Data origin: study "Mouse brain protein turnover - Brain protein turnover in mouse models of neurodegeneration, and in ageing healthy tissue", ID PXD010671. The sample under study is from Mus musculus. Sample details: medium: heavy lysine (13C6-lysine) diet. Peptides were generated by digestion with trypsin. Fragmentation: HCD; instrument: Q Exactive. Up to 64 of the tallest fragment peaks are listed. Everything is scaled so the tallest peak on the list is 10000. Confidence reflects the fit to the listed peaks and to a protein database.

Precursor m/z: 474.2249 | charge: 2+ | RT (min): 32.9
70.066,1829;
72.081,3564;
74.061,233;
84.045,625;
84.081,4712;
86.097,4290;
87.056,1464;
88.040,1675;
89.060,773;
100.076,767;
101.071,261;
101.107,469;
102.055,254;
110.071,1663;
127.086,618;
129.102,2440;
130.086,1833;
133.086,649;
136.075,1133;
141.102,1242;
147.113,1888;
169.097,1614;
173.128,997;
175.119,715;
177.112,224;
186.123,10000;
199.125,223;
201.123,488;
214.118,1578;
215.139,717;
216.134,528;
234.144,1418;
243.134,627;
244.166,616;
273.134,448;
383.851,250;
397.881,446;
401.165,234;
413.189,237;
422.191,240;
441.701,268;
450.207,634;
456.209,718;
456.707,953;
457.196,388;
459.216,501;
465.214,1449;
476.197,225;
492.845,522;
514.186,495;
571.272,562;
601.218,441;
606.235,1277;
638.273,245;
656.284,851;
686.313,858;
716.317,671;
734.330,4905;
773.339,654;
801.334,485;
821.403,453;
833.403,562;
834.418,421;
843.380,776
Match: NVYDSISK + a sodium ion in place of a proton (+21.982 Da) (site open)
P(correct): 0.90
Fragment assignments: a2 (186.123); y6 (734.330); K-17 immonium (84.081); L/I immonium (86.097); V immonium (72.081); y1-18 (129.102); y1 (147.113); y1-17 (130.086); b2 (214.118); a1 (87.056); precursor-18^2+ (465.214); y2 (234.144); Y immonium (136.075); internal SI-28 (173.128); y6-18 (716.317); a7 (773.339); y5 (571.272); y7 (833.403); y2-18 (216.134); b4 (514.186); internal SI (201.123); b7 (801.334); K immonium (101.107); b5 (601.218)